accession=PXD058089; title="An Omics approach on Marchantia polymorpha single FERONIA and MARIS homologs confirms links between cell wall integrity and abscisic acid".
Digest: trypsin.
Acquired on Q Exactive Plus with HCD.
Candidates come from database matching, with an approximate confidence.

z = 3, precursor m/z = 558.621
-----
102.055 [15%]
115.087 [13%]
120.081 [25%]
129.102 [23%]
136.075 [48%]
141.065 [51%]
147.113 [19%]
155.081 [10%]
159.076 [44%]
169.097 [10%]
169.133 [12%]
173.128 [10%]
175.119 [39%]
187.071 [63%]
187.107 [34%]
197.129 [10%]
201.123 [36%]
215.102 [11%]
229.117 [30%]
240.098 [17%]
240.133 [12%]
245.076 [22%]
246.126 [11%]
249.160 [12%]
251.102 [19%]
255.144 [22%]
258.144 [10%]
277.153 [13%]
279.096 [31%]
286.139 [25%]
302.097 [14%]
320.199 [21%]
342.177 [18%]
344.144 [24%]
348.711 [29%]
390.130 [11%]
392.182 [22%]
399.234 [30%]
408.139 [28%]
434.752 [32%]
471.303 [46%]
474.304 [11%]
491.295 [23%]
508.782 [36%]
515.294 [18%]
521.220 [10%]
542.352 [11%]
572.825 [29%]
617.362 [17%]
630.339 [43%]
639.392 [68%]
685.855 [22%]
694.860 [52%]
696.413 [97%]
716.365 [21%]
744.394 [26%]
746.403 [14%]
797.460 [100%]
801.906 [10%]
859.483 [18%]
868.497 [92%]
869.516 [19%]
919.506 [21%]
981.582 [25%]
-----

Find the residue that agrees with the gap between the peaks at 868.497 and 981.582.
The gap is 113.085, which matches leucine or isoleucine (L/I), residue mass 113.084.

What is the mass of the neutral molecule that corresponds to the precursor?
1672.841 Da = 3 × (m/z − 1.00728).

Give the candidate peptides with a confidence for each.
ADVEDYLATGPAPAKR 0.99

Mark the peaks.
102.06 → E immonium
136.08 → Y immonium
155.08 → int(GP)
159.08 → a2
169.10 → int(PA)
175.12 → y1
187.07 → b2
187.11 → int(DV-CO)
201.12 → int(VE-CO)
215.10 → int(DV)
229.12 → int(VE)
240.13 → int(APA)
245.08 → int(ED)
249.16 → int(YL-CO)
251.10 → int(DY-CO)
258.14 → a3
277.15 → int(YL)
279.10 → int(DY)
286.14 → b3
320.20 → y6++
344.14 → int(DVE)
348.71 → y7++
390.13 → int(EDY-H2O)
392.18 → int(DYL)
399.23 → y8++
408.14 → int(EDY)
434.75 → y9++
471.30 → y4
491.30 → y10++
521.22 → int(EDYL)
572.83 → y11++
630.34 → y12++
639.39 → y6
685.86 → y13-H2O++
694.86 → y13++
696.41 → y7
744.39 → y14++
797.46 → y8
801.91 → y15++
868.50 → y9
981.58 → y10

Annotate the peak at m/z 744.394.
The peak at m/z 744.394 belongs to y14++, i.e. the last 14 residues (VEDYLATGPAPAKR), charge 2+.

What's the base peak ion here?
The peak at m/z 797.460 is the ion y8, which here means the last 8 residues (TGPAPAKR), charge 1+.

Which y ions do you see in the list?
y1, y4, y6, y7, y8, y9, y10, y11, y12, y13, y14 and y15.

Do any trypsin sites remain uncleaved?
The sequence shows 1: after K15.